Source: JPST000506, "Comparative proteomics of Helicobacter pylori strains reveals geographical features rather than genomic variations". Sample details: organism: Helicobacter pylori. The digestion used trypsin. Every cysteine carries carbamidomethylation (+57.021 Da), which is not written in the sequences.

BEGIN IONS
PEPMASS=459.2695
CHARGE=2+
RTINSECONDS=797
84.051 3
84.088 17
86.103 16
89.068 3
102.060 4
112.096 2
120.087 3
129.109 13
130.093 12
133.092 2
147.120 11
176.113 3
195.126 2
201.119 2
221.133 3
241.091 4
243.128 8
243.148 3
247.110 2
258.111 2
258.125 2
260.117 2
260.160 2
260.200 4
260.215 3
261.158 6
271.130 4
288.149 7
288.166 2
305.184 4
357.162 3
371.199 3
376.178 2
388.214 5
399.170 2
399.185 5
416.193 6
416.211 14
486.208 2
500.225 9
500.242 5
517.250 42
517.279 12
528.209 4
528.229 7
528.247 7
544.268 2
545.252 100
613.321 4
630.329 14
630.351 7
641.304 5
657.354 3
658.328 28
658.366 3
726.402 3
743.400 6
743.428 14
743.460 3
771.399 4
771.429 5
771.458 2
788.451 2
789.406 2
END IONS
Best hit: RMQEILK
Confidence in the match: 85%
Alternative assignments: none of these (15%)
Modified residues: none | Formula: C39H72N12O11S | Mass error: +8.7 ppm | Intensity explained: 42% | Bonds covered: 5 of 6 | Protein: Chaperone protein ClpB (clpB, P71404) | Location: 437-443 | Order taken from the database: R1-M2
What each peak is: 243.148 is y4-NH3(2+) | 260.160 is a2 | 260.200 is y2 | 288.149 is b2 | 388.214 is a3 | 399.185 is b3-NH3 | 416.211 is b3 | 528.229 is b4-NH3 | 545.252 is b4 | 641.304 is b5-NH3 | 658.328 is b5 | 743.400 is y6-H2O | 743.428 is a6 | 771.429 is b6